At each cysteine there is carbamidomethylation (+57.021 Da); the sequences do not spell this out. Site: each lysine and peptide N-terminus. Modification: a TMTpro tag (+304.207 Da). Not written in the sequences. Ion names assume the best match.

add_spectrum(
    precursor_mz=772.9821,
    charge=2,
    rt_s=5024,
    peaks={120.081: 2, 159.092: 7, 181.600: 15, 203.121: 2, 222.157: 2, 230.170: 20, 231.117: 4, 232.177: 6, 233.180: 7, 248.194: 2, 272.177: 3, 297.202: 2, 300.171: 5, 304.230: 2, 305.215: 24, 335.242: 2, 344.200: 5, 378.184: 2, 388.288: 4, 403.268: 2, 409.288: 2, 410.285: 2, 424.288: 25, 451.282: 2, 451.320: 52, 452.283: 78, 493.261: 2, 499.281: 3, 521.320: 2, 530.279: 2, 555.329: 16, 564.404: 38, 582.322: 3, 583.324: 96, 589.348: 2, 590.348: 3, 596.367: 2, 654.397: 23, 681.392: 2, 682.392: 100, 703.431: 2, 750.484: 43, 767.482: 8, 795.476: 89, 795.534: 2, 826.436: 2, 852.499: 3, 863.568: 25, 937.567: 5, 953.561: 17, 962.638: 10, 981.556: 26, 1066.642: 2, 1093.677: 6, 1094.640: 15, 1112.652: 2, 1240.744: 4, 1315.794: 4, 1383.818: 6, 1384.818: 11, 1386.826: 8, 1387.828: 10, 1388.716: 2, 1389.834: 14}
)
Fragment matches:
451.320  y1
564.404  y2
750.484  y3
863.568  y4
962.638  y5
1093.677  y6
452.283  b1
583.324  b2
682.392  b3
795.476  b4
981.556  b5
1094.640  b6
424.288  a1
555.329  a2
654.397  a3
767.482  a4
953.561  a5
1066.642  a6
203.121  MV-CO internal
231.117  MV internal
272.177  LW-CO internal
300.171  LW internal
344.200  MVL internal
530.279  MVLW internal
120.081  F immonium
159.092  W immonium
305.215  intact tag
Interpretation: FMVLWLK
Assignment confidence: 0.99
Theoretical neutral mass: 1543.9446 Da | Explained intensity: 81% | Bonds covered: 6 of 6 | From protein: Chloride intracellular channel protein 1 (Clic1, Q9Z1Q5) | Location: 31-37 | Species: Mus musculus | Cleavage: one end was not made by the enzyme | Stretches of unproven order: none

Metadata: The material is from Mus musculus. The sample: multiplex: pooled TMTpro-16plex channels of mixed experimental conditions. Proteins were cut into peptides with trypsin. The peptide ions were fragmented by HCD; the mass spectrometer was Orbitrap Eclipse.